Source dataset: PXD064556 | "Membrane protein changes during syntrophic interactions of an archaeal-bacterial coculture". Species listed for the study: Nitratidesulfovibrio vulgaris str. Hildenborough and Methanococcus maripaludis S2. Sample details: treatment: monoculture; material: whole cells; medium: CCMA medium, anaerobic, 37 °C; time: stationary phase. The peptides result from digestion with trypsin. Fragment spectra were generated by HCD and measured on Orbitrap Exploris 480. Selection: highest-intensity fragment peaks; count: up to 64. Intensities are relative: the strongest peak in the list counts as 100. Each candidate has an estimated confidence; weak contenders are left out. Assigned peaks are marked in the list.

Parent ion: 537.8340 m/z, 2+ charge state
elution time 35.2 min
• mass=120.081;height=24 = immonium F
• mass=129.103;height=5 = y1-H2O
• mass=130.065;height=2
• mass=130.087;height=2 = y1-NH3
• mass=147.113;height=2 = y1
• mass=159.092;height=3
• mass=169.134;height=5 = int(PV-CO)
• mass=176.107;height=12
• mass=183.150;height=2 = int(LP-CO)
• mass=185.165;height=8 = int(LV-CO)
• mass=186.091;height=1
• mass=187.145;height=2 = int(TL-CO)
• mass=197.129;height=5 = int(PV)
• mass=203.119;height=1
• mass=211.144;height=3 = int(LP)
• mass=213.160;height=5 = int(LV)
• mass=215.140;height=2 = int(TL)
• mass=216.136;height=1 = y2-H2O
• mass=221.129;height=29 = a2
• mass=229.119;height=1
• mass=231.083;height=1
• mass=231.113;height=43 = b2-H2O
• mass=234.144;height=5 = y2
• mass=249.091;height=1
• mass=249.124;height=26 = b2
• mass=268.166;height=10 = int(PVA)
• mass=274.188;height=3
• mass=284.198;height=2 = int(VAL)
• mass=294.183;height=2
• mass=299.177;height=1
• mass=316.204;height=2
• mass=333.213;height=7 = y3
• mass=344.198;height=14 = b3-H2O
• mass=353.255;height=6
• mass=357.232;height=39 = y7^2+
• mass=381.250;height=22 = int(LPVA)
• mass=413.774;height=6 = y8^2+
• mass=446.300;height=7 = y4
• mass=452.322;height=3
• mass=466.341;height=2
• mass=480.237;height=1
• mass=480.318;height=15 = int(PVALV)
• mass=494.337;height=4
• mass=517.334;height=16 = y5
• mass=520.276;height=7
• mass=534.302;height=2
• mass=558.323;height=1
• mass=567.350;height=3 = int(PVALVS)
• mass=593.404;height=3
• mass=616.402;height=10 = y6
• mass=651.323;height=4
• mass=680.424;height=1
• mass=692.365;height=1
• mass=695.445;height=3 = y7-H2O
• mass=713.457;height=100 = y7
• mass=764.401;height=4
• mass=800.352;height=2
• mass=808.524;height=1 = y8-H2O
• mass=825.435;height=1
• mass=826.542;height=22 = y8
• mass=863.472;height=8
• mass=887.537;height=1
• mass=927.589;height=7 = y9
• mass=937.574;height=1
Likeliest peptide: FTLPVALVSK [99%]
Modifications: none
Molecular formula: C52H87N11O13
Calculated mass: 1073.6485 Da
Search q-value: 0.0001
From protein: F420-non-reducing hydrogenase subunit (vhuG, Q6LWL4)
Residues: 274-283
Protein's organism: Methanococcus maripaludis